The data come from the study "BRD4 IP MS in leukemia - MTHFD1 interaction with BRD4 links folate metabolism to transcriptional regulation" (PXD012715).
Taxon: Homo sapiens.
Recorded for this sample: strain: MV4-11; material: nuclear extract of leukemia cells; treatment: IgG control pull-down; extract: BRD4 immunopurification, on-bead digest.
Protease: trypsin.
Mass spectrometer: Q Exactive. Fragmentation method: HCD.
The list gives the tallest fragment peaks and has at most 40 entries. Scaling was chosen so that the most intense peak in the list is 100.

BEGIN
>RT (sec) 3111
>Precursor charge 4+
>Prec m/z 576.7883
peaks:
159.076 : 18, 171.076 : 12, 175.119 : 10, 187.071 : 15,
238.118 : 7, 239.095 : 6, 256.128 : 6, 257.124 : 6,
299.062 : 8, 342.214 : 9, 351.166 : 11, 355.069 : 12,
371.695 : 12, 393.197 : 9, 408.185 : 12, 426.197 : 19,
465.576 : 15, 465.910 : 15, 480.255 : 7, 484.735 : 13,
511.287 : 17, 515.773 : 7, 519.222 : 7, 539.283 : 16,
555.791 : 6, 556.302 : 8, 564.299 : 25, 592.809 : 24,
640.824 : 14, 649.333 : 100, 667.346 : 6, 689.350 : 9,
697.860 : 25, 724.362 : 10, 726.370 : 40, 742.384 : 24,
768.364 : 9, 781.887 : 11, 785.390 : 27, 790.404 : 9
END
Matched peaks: 175.119 (y1+ +R); 480.255 (y9++); 515.773 (y10++ +A); 564.299 (y11++ +P); 592.809 (y12++ +G); 649.333 (y13++ +P[Oxidation]); 697.860 (y14++ +P); 465.576 (y14+++); 726.370 (y15++ +G); 790.404 (y16++ +Q); 187.071 (b2+ +GE); 555.791 (y11-NH3++); 640.824 (y13-NH3++); 689.350 (y14-NH3++); 781.887 (y16-NH3++); 159.076 (a2+); 171.076 (internal-P[Oxidation]G); 539.283 (internal-P[Oxidation]GP[Oxidation]VGV); 465.910 (y14+++ iso1)
Best match: GEP[Oxidation]GP[Oxidation]VGVQGPP[Oxidation]GPAGEEGKRGAR
ID confidence: unlikely
Not ruled out: n/a